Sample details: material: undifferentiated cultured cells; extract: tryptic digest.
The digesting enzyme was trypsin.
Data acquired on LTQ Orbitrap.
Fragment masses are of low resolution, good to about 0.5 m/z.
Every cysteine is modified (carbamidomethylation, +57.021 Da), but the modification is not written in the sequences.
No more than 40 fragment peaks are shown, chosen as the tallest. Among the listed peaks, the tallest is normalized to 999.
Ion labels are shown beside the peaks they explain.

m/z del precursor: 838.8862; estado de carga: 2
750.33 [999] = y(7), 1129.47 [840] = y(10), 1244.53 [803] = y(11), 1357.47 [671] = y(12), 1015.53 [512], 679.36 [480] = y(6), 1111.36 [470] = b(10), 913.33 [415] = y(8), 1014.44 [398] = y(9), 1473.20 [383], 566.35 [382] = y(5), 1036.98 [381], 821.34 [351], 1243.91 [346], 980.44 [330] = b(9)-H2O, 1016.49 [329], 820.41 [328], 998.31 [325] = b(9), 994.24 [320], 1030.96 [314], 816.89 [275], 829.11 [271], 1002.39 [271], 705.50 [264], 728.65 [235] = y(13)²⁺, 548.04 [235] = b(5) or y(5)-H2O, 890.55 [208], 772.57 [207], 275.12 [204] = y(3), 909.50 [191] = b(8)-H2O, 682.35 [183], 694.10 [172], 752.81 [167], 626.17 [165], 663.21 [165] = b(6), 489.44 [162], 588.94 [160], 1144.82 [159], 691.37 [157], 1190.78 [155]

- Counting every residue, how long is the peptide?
  It contains 15 residues.

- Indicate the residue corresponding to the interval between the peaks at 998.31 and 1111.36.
  gap=113.05; residue=leucine or isoleucine (L/I); residue mass=113.08

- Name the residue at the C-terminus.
  That is lysine (K).

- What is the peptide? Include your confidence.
  YGVLDDTYALCMAGK - almost certain